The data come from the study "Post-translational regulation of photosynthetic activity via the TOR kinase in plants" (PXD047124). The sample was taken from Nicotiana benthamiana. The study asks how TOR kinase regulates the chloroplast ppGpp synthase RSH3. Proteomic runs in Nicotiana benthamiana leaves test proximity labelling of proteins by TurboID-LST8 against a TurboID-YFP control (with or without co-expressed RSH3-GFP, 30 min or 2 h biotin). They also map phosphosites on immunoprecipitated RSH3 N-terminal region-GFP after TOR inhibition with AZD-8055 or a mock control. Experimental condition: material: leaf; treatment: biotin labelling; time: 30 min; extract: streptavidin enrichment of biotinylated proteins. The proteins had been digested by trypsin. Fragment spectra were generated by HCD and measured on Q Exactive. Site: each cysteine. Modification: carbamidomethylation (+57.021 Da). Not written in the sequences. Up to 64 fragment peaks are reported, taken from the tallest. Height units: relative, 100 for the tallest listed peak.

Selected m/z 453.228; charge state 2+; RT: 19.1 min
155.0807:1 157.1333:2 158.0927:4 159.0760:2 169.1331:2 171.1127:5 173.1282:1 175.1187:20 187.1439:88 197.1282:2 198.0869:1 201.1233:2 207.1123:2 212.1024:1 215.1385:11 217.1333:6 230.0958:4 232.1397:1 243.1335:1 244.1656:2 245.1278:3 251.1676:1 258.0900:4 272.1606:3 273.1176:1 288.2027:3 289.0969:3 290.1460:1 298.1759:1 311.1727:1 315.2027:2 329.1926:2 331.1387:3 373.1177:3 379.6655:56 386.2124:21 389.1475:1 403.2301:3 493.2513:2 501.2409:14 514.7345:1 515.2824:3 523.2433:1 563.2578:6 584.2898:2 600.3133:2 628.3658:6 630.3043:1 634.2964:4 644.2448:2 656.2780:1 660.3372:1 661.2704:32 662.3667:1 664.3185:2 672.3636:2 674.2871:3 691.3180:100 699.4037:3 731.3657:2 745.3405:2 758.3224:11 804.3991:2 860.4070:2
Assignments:
175.1187: y1
290.1460: y2
403.2301: y3
563.2578: y4
634.2964: y5
691.3180: y6
804.3991: y7
215.1385: b2
272.1606: b3
158.0927: y1-NH3
273.1176: y2-NH3
674.2871: y6-NH3
197.1282: b2-H2O
187.1439: a2
244.1656: a3
171.1127: internal-IG
289.0969: internal-GAC
389.1475: internal-CLD
Top candidate: TIGACLDR (firm)
Modifications: only the fixed ones; Calculated monoisotopic mass: 904.4437 Da; Matched intensity: 54%; Bond coverage: 7 of 7; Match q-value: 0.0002; Measured neutral mass: 904.441 Da
Apparently also in the isolation window: FPCDGPGR (2+, m/z 453.20): y2 232.1397, b2 245.1278, y3 329.1926, y4 386.2124, y5 501.2409, y6 661.2704, y7 758.3224